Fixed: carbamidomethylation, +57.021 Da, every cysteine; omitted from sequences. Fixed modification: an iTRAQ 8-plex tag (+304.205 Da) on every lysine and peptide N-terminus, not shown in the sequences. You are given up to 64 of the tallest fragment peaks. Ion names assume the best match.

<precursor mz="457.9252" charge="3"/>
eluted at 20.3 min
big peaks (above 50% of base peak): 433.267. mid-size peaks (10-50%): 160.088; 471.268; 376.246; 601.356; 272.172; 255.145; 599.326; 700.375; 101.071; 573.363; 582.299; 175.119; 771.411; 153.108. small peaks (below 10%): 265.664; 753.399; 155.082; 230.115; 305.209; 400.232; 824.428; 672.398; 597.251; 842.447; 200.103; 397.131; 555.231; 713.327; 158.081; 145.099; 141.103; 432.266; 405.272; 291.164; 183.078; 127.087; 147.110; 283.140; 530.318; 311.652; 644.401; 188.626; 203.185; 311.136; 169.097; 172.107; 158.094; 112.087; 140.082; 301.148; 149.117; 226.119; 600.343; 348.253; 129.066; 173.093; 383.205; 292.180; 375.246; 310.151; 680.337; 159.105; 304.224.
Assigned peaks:
m/z 175.119: y1
m/z 272.172: y2
m/z 400.232: y3
m/z 471.268: y4
m/z 599.326: y5
m/z 700.375: y6
m/z 771.411: y7
m/z 842.447: y8
m/z 376.246: b1
m/z 433.267: b2
m/z 530.318: b3
m/z 601.356: b4
m/z 672.398: b5
m/z 158.094: y1-NH3
m/z 255.145: y2-NH3
m/z 383.205: y3-NH3
m/z 582.299: y5-NH3
m/z 753.399: y7-H2O
m/z 348.253: a1
m/z 405.272: a2
m/z 573.363: a4
m/z 644.401: a5
m/z 127.087: internal-GP-CO
m/z 141.103: internal-PA-CO
m/z 145.099: internal-AT-CO
m/z 155.082: internal-GP
m/z 169.097: internal-PA
m/z 172.107: internal-QA-CO
m/z 173.093: internal-AT
m/z 200.103: internal-QA
m/z 226.119: internal-QP
m/z 230.115: internal-TQ
m/z 101.071: imm Q
m/z 112.087: imm R-NH3
Candidates:
  AGPAATQAQPR - confident
Formula: C51[13C]7H98N19[15N]O18; Calculated monoisotopic mass: 1370.7573 Da; Measured neutral mass: 1370.754 Da

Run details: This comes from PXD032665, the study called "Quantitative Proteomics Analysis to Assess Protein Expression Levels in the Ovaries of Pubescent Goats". The sample was prepared from Capra hircus. Proteins were proteolysed with trypsin. Spectra from Q Exactive HF.